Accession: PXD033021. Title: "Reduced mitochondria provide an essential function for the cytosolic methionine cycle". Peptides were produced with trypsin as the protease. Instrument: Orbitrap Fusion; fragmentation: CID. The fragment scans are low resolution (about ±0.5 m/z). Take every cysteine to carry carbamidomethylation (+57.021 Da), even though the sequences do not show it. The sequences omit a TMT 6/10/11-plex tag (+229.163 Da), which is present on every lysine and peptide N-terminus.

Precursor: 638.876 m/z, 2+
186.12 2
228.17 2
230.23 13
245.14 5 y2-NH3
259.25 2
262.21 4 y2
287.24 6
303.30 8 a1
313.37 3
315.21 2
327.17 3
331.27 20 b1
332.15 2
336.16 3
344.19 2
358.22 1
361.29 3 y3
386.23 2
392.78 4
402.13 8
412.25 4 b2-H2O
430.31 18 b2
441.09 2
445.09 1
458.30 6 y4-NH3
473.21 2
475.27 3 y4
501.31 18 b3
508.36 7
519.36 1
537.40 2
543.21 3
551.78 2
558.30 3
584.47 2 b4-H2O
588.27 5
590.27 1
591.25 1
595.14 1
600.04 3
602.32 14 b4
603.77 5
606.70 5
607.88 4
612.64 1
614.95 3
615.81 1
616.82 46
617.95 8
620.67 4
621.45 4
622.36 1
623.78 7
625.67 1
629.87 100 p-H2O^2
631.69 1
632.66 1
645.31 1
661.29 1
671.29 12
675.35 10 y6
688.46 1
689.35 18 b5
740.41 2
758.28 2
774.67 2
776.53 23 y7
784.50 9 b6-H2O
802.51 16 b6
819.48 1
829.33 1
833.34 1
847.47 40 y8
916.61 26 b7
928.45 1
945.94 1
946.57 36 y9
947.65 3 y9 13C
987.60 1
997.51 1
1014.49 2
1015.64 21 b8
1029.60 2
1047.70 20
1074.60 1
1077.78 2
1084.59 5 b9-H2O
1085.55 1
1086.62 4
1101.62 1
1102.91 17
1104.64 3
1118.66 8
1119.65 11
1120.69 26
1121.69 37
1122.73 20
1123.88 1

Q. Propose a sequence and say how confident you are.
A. TVATSINVSR
Probability correct: 99%
Other contenders: none

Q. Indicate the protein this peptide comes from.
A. peptidylprolyl isomerase (PAPYR_3419, A0ABQ8UMI2), residues 328 to 337.